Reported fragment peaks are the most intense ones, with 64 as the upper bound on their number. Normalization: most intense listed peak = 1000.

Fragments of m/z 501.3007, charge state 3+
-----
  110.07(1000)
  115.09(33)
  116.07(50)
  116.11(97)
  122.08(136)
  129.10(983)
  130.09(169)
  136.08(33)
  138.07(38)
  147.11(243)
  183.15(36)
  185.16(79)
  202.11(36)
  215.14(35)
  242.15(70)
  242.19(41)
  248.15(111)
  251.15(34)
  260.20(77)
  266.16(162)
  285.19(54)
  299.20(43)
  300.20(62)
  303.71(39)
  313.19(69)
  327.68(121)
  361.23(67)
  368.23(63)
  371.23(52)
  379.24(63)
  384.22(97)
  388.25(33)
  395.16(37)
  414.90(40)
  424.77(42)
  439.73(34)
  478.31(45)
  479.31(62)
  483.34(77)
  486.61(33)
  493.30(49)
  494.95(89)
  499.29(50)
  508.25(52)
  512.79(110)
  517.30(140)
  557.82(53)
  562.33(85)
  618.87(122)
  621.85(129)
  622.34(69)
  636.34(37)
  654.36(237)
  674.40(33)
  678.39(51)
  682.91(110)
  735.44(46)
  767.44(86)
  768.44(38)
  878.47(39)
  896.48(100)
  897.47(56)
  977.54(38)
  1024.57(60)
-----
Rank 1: HKIVKEIHEQLK 0.99
Modified residues: none | Formula: C68H116N20O18 | Calculated monoisotopic mass: 1500.8776 Da | Mass error: +1.7 ppm | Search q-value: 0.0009 | Protein match: 2'-5'-oligoadenylate synthase 2 (OAS2, P29728) | Residues: 429-440 | Protein's organism: Homo sapiens
Fragment assignments: 110.07 (imm(H)) | 129.10 (y(1)-18) | 130.09 (y(1)-17) | 147.11 (y(1)) | 242.15 (int. QL) | 242.19 (y(2)-18) | 248.15 (b(2)-18) | 251.15 (int. IH) | 260.20 (y(2)) | 266.16 (b(2)) | 303.71 (b(5)^2) | 327.68 (y(5)^2) | 361.23 (b(3)-18) | 368.23 (b(6)^2) | 371.23 (y(3)-17) | 379.24 (b(3)) | 384.22 (y(6)^2) | 388.25 (y(3)) | 395.16 (int. HEQ) | 424.77 (b(7)^2) | 439.73 (y(7)-18^2) | 478.31 (b(4)) | 493.30 (b(8)^2) | 499.29 (y(4)-18) | 508.25 (int. IHEQ) | 512.79 (y(8)^2) | 517.30 (y(4)) | 557.82 (b(9)^2) | 562.33 (y(9)^2) | 618.87 (y(10)^2) | 621.85 (b(10)^2) | 636.34 (y(5)-18) | 654.36 (y(5)) | 674.40 (y(11)-17^2) | 678.39 (b(11)^2) | 682.91 (y(11)^2) | 735.44 (b(6)) | 767.44 (y(6)) | 878.47 (y(7)-18) | 896.48 (y(7)) | 1024.57 (y(8))

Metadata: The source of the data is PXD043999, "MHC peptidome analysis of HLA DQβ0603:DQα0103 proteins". This sample is of Homo sapiens origin. Conditions of this sample: material: EBV-transformed B cell line, HLA-DQ peptidome. No protease digestion was performed before the peptides were measured. These are HCD spectra acquired on Q Exactive.